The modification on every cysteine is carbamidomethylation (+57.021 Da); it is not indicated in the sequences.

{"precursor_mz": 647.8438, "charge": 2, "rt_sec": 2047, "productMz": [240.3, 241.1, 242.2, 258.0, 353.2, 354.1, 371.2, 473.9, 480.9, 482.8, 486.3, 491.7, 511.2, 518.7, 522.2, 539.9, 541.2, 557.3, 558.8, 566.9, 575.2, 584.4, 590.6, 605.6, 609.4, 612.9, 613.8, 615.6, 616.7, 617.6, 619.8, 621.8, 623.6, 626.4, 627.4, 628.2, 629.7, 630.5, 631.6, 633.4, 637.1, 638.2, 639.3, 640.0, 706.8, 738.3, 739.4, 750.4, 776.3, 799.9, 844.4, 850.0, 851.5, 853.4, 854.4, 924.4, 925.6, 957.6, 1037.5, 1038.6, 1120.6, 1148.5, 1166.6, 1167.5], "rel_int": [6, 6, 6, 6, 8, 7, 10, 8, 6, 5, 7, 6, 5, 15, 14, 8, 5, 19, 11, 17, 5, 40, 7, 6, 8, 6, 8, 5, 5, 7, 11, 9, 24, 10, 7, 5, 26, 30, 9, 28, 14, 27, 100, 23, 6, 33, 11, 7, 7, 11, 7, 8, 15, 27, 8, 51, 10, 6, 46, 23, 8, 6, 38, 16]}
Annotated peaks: 639.3 parent-H2O(2+), 924.4 y8, 1037.5 y9, 1166.6 y10, 738.3 y6, 633.4 y5-H2O, 853.4 y7, 1038.6 y9 13C, 557.3 b5, 1167.5 y10 13C, 522.2 y4, 739.4 y6 13C, 925.6 y8 13C, 371.2 b3, 1120.6 b10, 854.4 y7 13C, 353.2 b3-H2O, 844.4 b8, 258.0 b2, 957.6 b9, 241.1 b2-NH3, 1148.5 y10-H2O
Peptide call: KELADSEALYR 99%
Modified residues: none; Elemental formula: C56H91N15O20; Theoretical neutral mass: 1293.6565 Da; Error: +12.8 ppm; Explained intensity: 51%; Backbone bonds with an ion: 9 of 10; Order taken from the database: S6-E7

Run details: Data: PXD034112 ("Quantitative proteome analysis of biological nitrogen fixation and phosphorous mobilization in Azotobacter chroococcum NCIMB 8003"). Proteins were subjected to digestion with trypsin. The fragmentation method was CID, and the measurements were made on Orbitrap Fusion. Fragment tolerance: 0.5 m/z.